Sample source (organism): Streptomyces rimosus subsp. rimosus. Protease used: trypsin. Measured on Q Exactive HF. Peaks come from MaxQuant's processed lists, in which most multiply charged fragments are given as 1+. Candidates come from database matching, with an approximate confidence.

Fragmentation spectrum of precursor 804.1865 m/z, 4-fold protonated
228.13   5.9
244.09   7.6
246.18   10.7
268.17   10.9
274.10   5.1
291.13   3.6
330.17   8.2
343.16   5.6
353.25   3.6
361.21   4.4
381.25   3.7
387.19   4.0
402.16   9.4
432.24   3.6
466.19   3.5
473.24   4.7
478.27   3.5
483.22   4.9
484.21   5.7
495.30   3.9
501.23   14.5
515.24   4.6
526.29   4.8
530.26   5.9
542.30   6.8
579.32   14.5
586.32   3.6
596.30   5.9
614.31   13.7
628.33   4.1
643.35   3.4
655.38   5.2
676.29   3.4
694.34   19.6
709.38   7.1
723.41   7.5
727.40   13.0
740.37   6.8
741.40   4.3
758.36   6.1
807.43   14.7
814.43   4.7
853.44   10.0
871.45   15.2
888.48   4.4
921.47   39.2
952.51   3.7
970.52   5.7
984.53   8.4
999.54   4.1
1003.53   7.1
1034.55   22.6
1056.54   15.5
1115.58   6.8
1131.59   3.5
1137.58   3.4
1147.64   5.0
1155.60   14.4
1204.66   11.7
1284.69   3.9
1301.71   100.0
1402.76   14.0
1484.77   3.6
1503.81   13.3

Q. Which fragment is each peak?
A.
mz,ion
246.18,y2
361.21,y3
579.32,y5
694.34,y6
807.43,y7
921.47,y8
1034.55,y9
1147.64,y10
1204.66,y11
1301.71,y12
1402.76,y13
1503.81,y14
274.10,b3
402.16,b4
501.23,b5
614.31,b6
727.40,b7
814.43,b8
871.45,b9
970.52,b10
1155.60,b12
1484.77,b15
1284.69,y12-NH3
483.22,b5-H2O
484.21,b5-NH3
596.30,b6-H2O
709.38,b7-H2O
853.44,b9-H2O
952.51,b10-H2O
1137.58,b12-H2O
473.24,a5
586.32,a6
228.13,internal-QV
244.09,internal-DQ
268.17,internal-PGL
330.17,internal-ITD
343.16,internal-DQV
381.25,internal-PGLI
387.19,internal-GITD
495.30,internal-PGLIN

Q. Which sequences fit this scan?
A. SADQVLLSGVQGITDLITTPGLINLDFADVK (almost certain, 99%)

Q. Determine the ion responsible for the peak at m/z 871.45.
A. m/z 871.45 is b9: the first 9 residues (SADQVLLSG), charge 1+.